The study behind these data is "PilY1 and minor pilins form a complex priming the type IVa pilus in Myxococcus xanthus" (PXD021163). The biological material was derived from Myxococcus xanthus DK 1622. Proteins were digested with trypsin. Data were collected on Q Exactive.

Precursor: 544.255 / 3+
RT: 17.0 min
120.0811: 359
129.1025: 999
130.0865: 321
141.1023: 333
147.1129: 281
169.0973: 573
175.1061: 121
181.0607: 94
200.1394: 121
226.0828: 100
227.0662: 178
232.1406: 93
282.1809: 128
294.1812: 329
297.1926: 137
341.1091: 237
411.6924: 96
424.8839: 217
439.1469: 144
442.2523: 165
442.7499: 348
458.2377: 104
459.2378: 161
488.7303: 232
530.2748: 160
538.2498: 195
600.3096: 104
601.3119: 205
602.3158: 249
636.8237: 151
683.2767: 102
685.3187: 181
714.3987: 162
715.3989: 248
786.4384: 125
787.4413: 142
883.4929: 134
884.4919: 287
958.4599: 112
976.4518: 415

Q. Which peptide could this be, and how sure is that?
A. QDDPAKPGHFDEFK
Probability: 0.99

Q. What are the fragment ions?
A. 129.1025 = y1-H2O+, 976.4518 = y8+, 120.0811 = imm(F), 294.1812 = y2+, 130.0865 = y1-NH3+, 147.1129 = y1+, 341.1091 = b3-H2O+, 488.7303 = y8++, 424.8839 = y11+++, 538.2498 = y4+, 685.3187 = y5+, 227.0662 = b2-NH3+, 636.8237 = y11++, 439.1469 = b4-NH3+, 297.1926 = internal PAK, 683.2767 = internal PGHFDE, 226.0828 = b2-H2O+, 411.6924 = y6++